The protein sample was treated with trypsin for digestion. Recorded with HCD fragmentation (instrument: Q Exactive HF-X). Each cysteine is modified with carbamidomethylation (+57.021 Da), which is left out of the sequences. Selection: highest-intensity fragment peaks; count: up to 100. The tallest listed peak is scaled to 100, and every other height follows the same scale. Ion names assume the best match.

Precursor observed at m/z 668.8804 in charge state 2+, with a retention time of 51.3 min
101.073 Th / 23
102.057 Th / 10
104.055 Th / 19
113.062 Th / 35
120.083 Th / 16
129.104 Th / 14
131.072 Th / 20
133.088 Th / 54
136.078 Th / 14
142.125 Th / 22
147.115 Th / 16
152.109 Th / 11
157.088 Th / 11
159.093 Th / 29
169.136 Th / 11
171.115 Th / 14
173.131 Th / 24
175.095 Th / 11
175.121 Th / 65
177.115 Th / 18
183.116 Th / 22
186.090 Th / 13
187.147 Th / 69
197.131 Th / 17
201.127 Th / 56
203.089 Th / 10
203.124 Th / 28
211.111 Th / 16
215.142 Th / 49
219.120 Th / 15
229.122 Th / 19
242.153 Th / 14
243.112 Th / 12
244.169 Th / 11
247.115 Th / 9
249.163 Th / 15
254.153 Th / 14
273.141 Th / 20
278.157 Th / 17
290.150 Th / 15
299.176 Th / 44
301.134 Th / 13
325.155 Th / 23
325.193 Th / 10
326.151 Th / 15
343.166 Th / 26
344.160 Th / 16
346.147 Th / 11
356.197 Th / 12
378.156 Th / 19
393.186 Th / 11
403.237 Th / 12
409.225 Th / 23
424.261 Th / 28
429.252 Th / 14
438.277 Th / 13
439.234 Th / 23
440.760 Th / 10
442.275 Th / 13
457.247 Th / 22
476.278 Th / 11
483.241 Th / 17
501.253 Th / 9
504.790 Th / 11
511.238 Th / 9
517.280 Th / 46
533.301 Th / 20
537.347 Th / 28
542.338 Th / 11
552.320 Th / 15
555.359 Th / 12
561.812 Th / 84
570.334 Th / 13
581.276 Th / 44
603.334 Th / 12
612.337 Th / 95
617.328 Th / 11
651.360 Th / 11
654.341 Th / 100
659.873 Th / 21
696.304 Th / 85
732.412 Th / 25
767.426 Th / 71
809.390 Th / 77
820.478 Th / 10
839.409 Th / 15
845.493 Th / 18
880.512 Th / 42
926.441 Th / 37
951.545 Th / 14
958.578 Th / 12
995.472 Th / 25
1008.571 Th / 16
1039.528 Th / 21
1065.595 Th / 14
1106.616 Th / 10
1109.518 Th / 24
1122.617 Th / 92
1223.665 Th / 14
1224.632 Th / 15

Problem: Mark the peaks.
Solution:
* 654.341 = y5
* 612.337 = y12 2+
* 1122.617 = y11
* 561.812 = y11 2+
* 767.426 = y6
* 187.147 = a2
* 175.121 = y1
* 201.127 = int ID-CO
* 215.142 = b2
* 517.280 = y4
* 299.176 = int GGAL
* 880.512 = y7
* 343.166 = int NID
* 439.234 = b6-H2O
* 457.247 = b6
* 659.873 = precursor-H2O 2+
* 533.301 = y10 2+
* 229.122 = int ID
* 197.131 = b2-H2O
* 1008.571 = y9
* 552.320 = b7-H2O
* 290.150 = y2
* 254.153 = b3-H2O
* 951.545 = y8
* 242.153 = int GAL
* 1223.665 = y12
* 1065.595 = y10
* 429.252 = a6
* 570.334 = b7
* 186.090 = int GGA
* 603.334 = y12-H2O 2+
* 243.112 = int GGGA
* 403.237 = y3
* 244.169 = a3
* 504.790 = y9 2+
* 542.338 = a7
* 476.278 = y8 2+
* 440.760 = y7 2+
* 820.478 = b9

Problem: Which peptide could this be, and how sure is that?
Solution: LTGGGALLHNIDR
Match confidence: 0.99

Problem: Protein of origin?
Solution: Cell shape-determining protein MreB (mreB, A0A1D2KDI7, Brochothrix thermosphacta), residues 285 to 297.

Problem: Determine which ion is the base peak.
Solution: The signal at m/z 654.341 is annotated y5: the last 5 residues (HNIDR), charge 1+.

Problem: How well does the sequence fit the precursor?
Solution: The calculated value is m/z 668.8702, and the resulting error is +15.2 ppm.

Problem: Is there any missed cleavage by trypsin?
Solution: No, none.